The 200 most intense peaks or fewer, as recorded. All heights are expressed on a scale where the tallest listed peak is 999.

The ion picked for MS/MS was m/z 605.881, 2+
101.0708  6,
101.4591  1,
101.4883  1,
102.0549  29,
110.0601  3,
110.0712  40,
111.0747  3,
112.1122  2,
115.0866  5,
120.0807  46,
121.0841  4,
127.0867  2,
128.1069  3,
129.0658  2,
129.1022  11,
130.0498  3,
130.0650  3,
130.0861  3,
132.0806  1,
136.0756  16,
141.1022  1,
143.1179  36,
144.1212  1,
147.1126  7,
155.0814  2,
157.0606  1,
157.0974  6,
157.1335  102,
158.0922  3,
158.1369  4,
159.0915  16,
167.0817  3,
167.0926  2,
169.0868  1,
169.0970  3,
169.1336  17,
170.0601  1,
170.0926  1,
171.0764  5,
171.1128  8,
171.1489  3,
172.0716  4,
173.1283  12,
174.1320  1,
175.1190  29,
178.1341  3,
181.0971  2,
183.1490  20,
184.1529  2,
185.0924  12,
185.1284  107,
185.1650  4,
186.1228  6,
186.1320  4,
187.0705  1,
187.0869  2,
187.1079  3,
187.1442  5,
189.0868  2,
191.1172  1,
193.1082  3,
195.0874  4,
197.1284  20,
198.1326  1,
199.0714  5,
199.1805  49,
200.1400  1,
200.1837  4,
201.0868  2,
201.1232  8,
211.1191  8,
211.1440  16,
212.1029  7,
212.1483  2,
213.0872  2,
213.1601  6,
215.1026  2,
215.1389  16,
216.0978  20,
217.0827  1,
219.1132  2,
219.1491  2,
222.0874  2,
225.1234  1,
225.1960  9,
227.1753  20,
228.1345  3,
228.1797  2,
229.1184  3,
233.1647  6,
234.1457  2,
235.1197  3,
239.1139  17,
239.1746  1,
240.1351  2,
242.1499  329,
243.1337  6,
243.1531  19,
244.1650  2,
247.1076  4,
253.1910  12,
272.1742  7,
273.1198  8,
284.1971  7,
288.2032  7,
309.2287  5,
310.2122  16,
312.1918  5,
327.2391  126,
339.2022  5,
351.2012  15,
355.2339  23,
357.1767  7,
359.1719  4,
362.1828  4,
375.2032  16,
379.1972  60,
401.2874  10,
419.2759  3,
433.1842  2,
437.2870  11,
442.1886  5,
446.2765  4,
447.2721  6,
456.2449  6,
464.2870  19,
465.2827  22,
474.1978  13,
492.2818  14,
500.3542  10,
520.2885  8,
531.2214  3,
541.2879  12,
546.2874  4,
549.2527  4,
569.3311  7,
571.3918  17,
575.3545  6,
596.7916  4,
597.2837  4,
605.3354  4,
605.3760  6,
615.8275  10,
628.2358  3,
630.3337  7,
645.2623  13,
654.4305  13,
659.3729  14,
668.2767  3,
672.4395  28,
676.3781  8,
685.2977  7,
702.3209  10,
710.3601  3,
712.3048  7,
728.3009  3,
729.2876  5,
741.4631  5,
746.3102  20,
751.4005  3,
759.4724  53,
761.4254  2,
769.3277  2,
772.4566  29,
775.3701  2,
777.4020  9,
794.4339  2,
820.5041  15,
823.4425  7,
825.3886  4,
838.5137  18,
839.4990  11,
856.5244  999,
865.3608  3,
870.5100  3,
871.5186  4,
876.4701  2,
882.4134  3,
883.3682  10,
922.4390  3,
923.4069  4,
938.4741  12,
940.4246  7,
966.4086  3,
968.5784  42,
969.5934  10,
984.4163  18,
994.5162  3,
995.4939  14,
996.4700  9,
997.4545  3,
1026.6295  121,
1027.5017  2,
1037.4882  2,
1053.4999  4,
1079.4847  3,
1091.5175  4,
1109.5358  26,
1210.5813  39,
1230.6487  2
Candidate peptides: {"ALGLPSTAVLIR": "99%"}
Modifications: none
Theoretical neutral mass: 1209.7445 Da
Backbone bonds with an ion: 10 of 11
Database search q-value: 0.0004
Order not fixed by the main ion series: A1-L2
Annotated peaks:
* 143.1179 = internal-LG-CO
* 144.1212 = internal-LG-CO M+1
* 157.0974 = internal-PS-CO
* 157.1335 = a2
* 158.0922 = y1-NH3
* 158.1369 = a2 M+1
* 167.0817 = internal-PS-H2O
* 171.0764 = internal-ST-H2O
* 171.1128 = internal-LG
* 175.1190 = y1
* 183.1490 = internal-LP-CO
* 184.1529 = internal-LP-CO M+1
* 185.0924 = internal-PS
* 185.1284 = b2
* 185.1650 = internal-VL-CO
* 186.1320 = b2 M+1
* 189.0868 = internal-ST
* 199.1805 = internal-LI-CO
* 200.1837 = internal-LI-CO M+1
* 211.1440 = internal-LP
* 212.1483 = internal-LP M+1
* 213.1601 = internal-VL
* 227.1753 = internal-LI
* 228.1797 = internal-LI M+1
* 242.1499 = b3
* 243.1531 = b3 M+1
* 284.1971 = internal-LGL
* 288.2032 = y2
* 327.2391 = a4
* 355.2339 = b4
* 357.1767 = internal-PSTA
* 401.2874 = y3
* 456.2449 = internal-PSTAV
* 500.3542 = y4
* 569.3311 = internal-PSTAVL
* 571.3918 = y5
* 654.4305 = y6-H2O
* 672.4395 = y6
* 741.4631 = y7-H2O
* 759.4724 = y7
* 838.5137 = y8-H2O
* 839.4990 = y8-NH3
* 856.5244 = y8
* 1026.6295 = y10

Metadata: This one is from Nicotiana benthamiana. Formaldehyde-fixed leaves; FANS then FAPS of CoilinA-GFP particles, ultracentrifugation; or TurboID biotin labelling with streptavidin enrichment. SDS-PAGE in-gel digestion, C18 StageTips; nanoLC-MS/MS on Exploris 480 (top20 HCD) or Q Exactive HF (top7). Sample details: material: leaf nuclear fractions and isolated Cajal bodies; extract: fluorescence-activated sorted nuclei and particles, crosslink reversed; method: label-free, Orbitrap Exploris 480, top20 HCD; pooled peak list. The digest was prepared with trypsin. Peaks come from MaxQuant's processed lists, in which most multiply charged fragments are given as 1+.